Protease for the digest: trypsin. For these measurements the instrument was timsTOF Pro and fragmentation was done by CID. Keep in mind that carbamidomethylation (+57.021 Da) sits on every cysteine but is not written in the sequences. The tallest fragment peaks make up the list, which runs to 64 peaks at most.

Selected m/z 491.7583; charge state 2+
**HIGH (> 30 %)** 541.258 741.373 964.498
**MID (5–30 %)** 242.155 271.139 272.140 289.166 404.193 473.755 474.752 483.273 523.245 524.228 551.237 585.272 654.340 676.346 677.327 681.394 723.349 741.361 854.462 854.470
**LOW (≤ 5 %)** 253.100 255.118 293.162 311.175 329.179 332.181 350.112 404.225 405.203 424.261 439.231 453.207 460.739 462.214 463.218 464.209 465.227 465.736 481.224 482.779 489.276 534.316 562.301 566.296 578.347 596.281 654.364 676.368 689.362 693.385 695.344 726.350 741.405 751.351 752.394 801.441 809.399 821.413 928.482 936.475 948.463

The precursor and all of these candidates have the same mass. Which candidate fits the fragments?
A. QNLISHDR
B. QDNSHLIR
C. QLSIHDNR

Answer: C, QLSIHDNR. Count of matched b and y ions: 1 for A, 1 for B and 7 for C.

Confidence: near certain, 99%
Peak identities: b2 at 242.155, y2-NH3 at 272.140, y2 at 289.166, b3-H2O at 311.175, b3 at 329.179, y3 at 404.193, b4-H2O at 424.261, y4-H2O at 523.245, y4-NH3 at 524.228, y4 at 541.258, b5-NH3 at 562.301, y5 at 654.340, b6-H2O at 676.346, b6-NH3 at 677.327, y6-H2O at 723.349, y6 at 741.361, y7 at 854.462